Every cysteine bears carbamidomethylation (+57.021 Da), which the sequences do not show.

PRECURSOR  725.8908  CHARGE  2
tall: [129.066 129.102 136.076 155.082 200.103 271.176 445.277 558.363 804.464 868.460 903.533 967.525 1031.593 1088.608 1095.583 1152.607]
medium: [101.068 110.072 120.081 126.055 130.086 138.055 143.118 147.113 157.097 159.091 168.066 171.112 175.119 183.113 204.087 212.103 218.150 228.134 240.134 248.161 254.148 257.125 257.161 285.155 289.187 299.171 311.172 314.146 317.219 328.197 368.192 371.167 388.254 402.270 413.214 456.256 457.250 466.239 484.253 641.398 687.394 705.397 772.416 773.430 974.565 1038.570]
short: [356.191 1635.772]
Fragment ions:
147.113: y1+ +K
317.219: y3+ +GI
388.254: y4+ +A
445.277: y5+ +G
558.363: y6+ +L
705.397: y7+ +M[+15.9949]
868.460: y8+ +Y
967.525: y9+ +V
1038.570: y10+ +A
1095.583: y11+ +G
1152.607: y12+ +G
129.066: b2+ +AG
200.103: b3+ +A
299.171: b4+ +V
356.191: b5+ +G
413.214: b6+ +G
484.253: b7+ +A
129.102: y1-H2O+
130.086: y1-NH3+
641.398: y7-CH4SO+
804.464: y8-CH4SO+
903.533: y9-CH4SO+
974.565: y10-CH4SO+
1031.593: y11-CH4SO+
1088.608: y12-CH4SO+
466.239: b7-H2O+
271.176: a4+
328.197: a5+
456.256: a7+
143.118: internal AV-CO
157.097: internal VG
171.112: internal AV
228.134: internal GAV
285.155: internal GAVG
136.076: imm(Y)
Ranking:
1) AGAVGGAVYM[+15.9949]LGAGIK [firm, 99%]
Chemical formula: C64H107N17O19S
Monoisotopic mass: 1449.7650 Da
Mass error: +1.4 ppm
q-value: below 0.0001
Protein match: Rab proteins geranylgeranyltransferase (SMACR_02912, A0A8S8ZXE2)
Location: 265-280
Taxon: Sordaria macrospora
Neutral mass: 1449.767 Da
Stretches of unproven order: A1-G2, G14-I15

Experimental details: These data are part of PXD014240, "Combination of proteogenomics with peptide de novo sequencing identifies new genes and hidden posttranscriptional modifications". The sample was prepared from Sordaria macrospora. Recorded for this sample: strain: R19027 (wild type); genotype: wild type; genome: PRJNA391581; material: mycelium; time: 7 days; medium: BMM liquid medium; method: trypsin digestion, pH 8. Protease used: trypsin.